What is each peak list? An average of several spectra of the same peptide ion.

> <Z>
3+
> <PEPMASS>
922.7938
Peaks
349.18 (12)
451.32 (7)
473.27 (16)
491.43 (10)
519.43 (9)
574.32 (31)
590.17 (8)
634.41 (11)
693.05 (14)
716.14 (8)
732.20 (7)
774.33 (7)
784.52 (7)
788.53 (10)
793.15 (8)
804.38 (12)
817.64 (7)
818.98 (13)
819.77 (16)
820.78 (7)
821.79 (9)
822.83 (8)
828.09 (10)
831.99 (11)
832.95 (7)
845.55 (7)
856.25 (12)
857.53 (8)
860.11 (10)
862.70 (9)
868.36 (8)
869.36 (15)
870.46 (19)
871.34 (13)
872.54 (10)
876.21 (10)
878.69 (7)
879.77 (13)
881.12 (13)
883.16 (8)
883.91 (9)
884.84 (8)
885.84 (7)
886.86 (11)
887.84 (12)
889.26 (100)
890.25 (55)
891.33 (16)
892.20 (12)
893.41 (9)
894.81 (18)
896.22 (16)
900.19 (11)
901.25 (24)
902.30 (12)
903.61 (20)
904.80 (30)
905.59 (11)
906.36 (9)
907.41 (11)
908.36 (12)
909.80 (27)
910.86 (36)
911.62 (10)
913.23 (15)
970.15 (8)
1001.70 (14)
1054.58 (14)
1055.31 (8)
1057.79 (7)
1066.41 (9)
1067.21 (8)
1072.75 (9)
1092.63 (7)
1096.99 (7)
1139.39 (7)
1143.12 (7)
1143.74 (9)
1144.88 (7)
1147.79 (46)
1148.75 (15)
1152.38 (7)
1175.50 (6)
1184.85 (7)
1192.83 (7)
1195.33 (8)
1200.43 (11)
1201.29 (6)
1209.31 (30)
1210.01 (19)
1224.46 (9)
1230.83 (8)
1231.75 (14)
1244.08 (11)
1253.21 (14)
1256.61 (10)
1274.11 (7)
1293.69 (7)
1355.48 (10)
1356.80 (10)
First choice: [iTRAQ8plex]-GLVPLVGSN[Deamidated]NESW[Oxidation]C[Carbamidomethyl]QGLDGLSSR
Reliability: about even
Other contenders: [iTRAQ8plex]-GLVPLVGSNN[Deamidated]ESW[Oxidation]C[Carbamidomethyl]QGLDGLSSR, less likely; [iTRAQ8plex]-GLVPLVGSNNESW[Oxidation]C[Carbamidomethyl]Q[Deamidated]GLDGLSSR, less likely
Positional isomers that this scan does not fully resolve.
Species: Arabidopsis thaliana
What each peak is, taking the likeliest candidate: 349.18 is y3; 519.43 is y5; 574.32 is b3; 634.41 is y6; 784.52 is b5; 804.38 is y8; 870.46 is y15(2+); 1092.63 is y10; 1096.99 is y20(2+); 1253.21 is b21(2+); 1256.61 is b10

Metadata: The sample under study is from Arabidopsis thaliana. MS2 fragmentation method: CID. Fragment masses are of low resolution, good to about 0.5 m/z.